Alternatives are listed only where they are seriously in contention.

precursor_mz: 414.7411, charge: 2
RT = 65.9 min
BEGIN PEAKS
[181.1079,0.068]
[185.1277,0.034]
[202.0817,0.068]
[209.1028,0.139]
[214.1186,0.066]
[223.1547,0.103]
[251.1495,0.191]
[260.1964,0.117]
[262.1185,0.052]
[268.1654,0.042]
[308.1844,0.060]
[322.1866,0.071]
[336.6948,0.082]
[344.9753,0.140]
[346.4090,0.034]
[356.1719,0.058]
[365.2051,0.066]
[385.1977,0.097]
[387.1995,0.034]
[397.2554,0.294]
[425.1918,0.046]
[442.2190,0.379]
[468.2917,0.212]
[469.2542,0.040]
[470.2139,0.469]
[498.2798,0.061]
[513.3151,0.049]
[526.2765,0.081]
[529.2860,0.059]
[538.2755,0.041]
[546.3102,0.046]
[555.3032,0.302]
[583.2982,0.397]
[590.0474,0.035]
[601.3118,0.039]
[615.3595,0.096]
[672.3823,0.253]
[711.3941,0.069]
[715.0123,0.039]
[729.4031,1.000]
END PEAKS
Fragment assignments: 181.11 -> internal-AH-CO, 209.10 -> internal-AH, 214.12 -> b3, 223.15 -> internal-HL-CO, 251.15 -> internal-HL, 260.20 -> y2, 262.12 -> internal-GGF, 308.18 -> y5²⁺, 322.19 -> internal-AHL, 336.69 -> y6²⁺, 356.17 -> internal-FAH, 365.21 -> y7²⁺, 397.26 -> y3, 468.29 -> y4, 469.25 -> internal-FAHL, 615.36 -> y5, 672.38 -> y6, 729.40 -> y7
Peptide: VGGFAHLK (confident, 99%)
Elemental formula: C39H61N11O9; Mass error: +2.7 ppm; Bond coverage: 6 of 7; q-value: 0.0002; Source protein: Sulfur oxidation protein SoxB (soxB, Q8KDM5); Location: 147-154; Organism: Chlorobaculum tepidum; Neutral mass: 827.468 Da

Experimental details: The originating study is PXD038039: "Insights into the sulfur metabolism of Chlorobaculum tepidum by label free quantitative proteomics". The origin of the sample is Chlorobaculum tepidum TLS. Experimental condition: material: whole cell lysate; time: 20 hours post incubation. Cleavage enzyme: trypsin. Method used for fragmentation: HCD.